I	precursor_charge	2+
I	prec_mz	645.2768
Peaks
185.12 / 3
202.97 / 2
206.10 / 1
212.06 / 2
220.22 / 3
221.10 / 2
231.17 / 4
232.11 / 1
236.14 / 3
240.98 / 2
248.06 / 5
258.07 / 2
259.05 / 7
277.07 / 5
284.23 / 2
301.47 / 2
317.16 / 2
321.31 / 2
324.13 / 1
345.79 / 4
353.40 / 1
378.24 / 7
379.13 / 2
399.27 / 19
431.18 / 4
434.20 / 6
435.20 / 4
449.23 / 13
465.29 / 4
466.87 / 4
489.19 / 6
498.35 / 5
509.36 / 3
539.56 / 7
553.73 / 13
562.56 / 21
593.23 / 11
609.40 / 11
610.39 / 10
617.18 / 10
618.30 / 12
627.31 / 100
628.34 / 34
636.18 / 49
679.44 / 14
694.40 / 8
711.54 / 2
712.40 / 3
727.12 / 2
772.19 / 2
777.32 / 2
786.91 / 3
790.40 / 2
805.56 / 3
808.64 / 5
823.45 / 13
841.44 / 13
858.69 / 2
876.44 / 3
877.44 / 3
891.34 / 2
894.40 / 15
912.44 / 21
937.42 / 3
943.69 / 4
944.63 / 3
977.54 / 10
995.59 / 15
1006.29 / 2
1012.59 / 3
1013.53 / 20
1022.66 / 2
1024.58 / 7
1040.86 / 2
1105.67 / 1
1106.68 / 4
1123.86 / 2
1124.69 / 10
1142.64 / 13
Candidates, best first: {"EK[+8.0142]SEETEATEE": "99%"}
Modified residues: a heavy SILAC label on K2; Formula: C44[13C]6H80N10[15N]2O27; Theoretical neutral mass: 1288.5398 Da; Mass error: -0.6 ppm; Protein match: Small ribosomal subunit protein uS2 (rpsB, A6QGF6); Order not fixed by the main ion series: E1-K2
Peak identities:
636.18 → p-H2O^2
912.44 → b8
1013.53 → b9
995.59 → b9-H2O
894.40 → b8-H2O
679.44 → y6
449.23 → y4
1142.64 → b10
841.44 → b7
823.45 → b7-H2O
593.23 → b5-H2O
1124.69 → b10-H2O
694.40 → b6-H2O
1024.58 → y9
378.24 → y3
277.07 → y2
431.18 → y4-H2O
465.29 → b4-NH3
712.40 → b6
937.42 → y8
790.40 → y7-H2O
379.13 → y3 isotope

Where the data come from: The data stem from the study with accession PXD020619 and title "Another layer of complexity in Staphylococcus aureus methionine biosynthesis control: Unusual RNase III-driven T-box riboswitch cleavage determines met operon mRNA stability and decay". The sample was prepared from Staphylococcus aureus subsp. aureus str. Newman. The enzyme used for digestion was trypsin. Fragment m/z values are accurate only to about 0.5.